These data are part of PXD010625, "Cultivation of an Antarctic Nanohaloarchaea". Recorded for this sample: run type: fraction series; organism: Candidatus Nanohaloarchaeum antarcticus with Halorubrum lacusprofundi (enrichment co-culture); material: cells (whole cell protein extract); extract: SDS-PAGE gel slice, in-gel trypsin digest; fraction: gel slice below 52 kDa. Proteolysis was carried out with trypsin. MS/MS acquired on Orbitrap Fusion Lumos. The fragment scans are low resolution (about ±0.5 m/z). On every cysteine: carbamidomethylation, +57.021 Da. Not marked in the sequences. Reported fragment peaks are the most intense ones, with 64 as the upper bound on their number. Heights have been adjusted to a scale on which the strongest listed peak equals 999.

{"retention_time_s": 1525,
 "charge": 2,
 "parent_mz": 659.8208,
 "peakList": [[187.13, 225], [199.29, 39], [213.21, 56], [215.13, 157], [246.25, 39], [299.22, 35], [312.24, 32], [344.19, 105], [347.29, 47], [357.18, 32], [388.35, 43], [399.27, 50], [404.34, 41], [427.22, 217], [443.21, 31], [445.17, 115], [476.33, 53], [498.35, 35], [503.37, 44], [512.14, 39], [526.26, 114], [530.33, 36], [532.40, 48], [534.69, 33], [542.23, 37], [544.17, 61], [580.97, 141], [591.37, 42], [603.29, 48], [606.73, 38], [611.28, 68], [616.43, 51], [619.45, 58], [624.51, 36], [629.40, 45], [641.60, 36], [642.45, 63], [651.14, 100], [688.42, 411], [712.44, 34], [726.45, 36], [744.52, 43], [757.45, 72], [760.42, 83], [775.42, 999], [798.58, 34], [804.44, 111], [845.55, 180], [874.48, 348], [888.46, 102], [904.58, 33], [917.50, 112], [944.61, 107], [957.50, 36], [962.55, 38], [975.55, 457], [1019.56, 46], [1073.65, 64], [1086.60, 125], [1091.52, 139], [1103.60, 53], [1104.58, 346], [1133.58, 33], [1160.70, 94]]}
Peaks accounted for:
y7: 775.42
y9: 975.55
y6: 688.42
y8: 874.48
y10: 1104.58
a2: 187.13
b4-H2O: 427.22
b2: 215.13
y10-H2O: 1086.60
b4: 445.17
b5-H2O: 526.26
b3: 344.19
precursor-H2O++: 651.14
y7-H2O: 757.45
b10: 1073.65
y4: 476.33
a6: 603.29
y3: 347.29
y7++: 388.35
y5: 591.37
y2: 246.25
y9-H2O: 957.50
First choice: DVETVSPDETVK - near certain
Modifications: none | Molecular formula: C55H91N13O24 | Monoisotopic mass: 1317.6300 Da | Precursor mass error: -2.2 ppm | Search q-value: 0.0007